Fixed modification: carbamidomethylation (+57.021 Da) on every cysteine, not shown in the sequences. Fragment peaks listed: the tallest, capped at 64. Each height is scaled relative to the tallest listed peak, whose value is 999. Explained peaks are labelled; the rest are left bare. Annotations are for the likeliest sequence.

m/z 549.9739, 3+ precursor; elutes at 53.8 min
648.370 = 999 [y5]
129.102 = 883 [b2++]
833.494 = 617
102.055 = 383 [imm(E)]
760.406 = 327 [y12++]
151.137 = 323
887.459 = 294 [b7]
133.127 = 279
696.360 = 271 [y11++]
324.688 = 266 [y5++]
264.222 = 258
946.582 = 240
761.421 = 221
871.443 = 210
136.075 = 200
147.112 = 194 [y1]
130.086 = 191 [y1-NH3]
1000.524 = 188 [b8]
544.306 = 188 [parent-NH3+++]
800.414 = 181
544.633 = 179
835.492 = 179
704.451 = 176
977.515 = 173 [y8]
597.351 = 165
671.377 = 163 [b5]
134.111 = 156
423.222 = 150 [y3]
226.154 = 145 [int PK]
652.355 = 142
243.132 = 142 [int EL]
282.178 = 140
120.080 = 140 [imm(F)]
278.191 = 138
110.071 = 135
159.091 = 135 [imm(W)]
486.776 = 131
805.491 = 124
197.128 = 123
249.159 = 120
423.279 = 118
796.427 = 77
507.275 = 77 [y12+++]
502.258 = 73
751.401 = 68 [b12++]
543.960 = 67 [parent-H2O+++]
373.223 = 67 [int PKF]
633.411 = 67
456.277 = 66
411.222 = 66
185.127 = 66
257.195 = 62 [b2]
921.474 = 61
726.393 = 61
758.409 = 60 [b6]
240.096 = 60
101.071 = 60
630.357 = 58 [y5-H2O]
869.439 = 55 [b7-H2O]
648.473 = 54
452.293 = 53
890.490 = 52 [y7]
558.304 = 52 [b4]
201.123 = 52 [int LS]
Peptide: KKWDLSELPKFEK (prob. 99%)
Chemical formula: C78H122N18O21; Calculated mass: 1646.9032 Da; Explained intensity: 53%; Bonds covered: 9 of 12; Protein match: Probable ATP-dependent RNA helicase DDX17 (DDX17, Q92841); Species: Homo sapiens; Observed mass: 1646.900 Da

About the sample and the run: Species: Homo sapiens. The sample: extract: whole proteome; method: triplex SILAC (light/medium/heavy), basic reversed-phase fractionation, Q Exactive; silac mix: light lenalidomide 1 uM, medium lenalidomide 10 uM, heavy DMSO; fraction: 15. Protein cleavage by trypsin. Precursor fragmentation: HCD.